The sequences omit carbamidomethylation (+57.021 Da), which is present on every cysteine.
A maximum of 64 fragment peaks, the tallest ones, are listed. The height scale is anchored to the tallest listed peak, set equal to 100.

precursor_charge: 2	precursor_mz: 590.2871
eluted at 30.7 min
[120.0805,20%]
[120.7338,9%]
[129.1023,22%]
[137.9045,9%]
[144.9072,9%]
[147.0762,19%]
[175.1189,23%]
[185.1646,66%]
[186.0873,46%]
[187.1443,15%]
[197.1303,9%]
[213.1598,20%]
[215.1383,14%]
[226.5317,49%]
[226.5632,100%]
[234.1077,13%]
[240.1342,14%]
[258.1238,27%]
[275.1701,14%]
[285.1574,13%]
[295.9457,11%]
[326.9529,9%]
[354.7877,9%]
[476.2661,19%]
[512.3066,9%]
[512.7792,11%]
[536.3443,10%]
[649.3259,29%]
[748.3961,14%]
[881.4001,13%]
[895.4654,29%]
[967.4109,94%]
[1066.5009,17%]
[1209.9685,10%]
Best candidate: IVSSSDDGMLR
Confidence: 90%
Formula: C47H82N14O19S
Calculated monoisotopic mass: 1178.5601 Da
Bonds covered: 3 of 10
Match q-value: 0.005
Observed mass: 1178.560 Da
Marked peaks:
[120.0805,20%] none
[120.7338,9%] none
[129.1023,22%] none
[137.9045,9%] none
[144.9072,9%] none
[147.0762,19%] none
[175.1189,23%] y1
[185.1646,66%] a2
[186.0873,46%] none
[187.1443,15%] none
[197.1303,9%] none
[213.1598,20%] b2
[215.1383,14%] none
[226.5317,49%] none
[226.5632,100%] none
[234.1077,13%] none
[240.1342,14%] none
[258.1238,27%] none
[275.1701,14%] none
[285.1574,13%] none
[295.9457,11%] none
[326.9529,9%] none
[354.7877,9%] none
[476.2661,19%] y4
[512.3066,9%] none
[512.7792,11%] none
[536.3443,10%] none
[649.3259,29%] none
[748.3961,14%] none
[881.4001,13%] none
[895.4654,29%] none
[967.4109,94%] y9
[1066.5009,17%] none
[1209.9685,10%] none
Further peaks fit a co-eluting peptide: ANVFVTTTGNR/2 at m/z 590.31, with b2 186.0873, b3 285.1574, y6 649.3259, y7 748.3961, y8 895.4654

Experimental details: Species: Fomitopsis pinicola. The protein sample was treated with trypsin for digestion. Spectra were acquired on Orbitrap Exploris 480.